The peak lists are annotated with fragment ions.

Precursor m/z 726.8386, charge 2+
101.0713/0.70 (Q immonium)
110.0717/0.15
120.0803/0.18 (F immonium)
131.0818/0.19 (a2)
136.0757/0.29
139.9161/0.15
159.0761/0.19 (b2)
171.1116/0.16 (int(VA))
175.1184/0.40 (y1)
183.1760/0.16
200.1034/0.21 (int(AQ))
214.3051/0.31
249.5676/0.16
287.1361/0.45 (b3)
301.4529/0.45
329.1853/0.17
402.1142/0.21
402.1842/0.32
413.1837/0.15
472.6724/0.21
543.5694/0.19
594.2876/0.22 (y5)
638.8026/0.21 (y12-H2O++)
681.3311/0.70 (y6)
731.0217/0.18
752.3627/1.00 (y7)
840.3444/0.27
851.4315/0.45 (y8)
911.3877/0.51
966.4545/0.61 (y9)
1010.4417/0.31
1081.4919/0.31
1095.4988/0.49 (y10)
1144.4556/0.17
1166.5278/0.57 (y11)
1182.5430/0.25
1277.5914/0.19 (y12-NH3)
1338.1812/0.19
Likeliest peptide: SAQAEDVASASNFR (99%)
Chemical formula: C59H93N19O24; Cleavages seen: 9 of 13; Observed mass: 1451.663 Da

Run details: The sample originates from Sus scrofa domesticus. Digestion protease: trypsin. MS2 spectra: HCD, acquired on Q Exactive HF.